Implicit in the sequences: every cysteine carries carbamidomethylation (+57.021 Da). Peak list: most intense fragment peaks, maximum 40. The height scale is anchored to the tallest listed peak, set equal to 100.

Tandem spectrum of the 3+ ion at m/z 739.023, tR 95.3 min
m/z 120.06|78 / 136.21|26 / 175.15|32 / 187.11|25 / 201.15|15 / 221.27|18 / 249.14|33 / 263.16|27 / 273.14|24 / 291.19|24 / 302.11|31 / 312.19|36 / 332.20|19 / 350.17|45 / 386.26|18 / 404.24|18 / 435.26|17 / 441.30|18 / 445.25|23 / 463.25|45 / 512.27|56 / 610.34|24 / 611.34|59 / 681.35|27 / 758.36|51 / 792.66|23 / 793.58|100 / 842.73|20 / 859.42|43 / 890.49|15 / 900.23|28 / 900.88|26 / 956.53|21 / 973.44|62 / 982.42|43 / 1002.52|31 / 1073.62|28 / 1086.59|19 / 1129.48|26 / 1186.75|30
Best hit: [-17.0265]-QHTLFAGEDFLNTFVAEHR [0.99]
Elemental formula: C101H143N27O30
Calculated mass: 2214.0494 Da
Explained intensity: 61%
Neutral mass: 2214.047 Da
Stretches of unproven order: Q1-H2, G7-D9
Peaks accounted for: y_1 175.15; y_2 312.19; y_3 441.30; y_4 512.27; y_5 611.34; y_6 758.36; y_7 859.42; y_8 973.44; y_9 1086.59; b_2 249.14; b_3 350.17; b_4 463.25; b_5 610.34; b_6 681.35; b_9 982.42; b_10 1129.48; y_8-NH3 956.53; b_4-H2O 445.25; a_4 435.26; y_3 2+ or a_2 221.27; b_3-H2O or b_6-H2O 2+ 332.20; imm. F 120.06

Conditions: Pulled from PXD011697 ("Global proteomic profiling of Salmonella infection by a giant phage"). Sample details: organism: Salmonella enterica serovar Typhimurium; material: cells; medium: M9CA medium with glucose. Digestion was done with trypsin. Instrument | Orbitrap Fusion Lumos. Fragment tolerance: 0.5 m/z.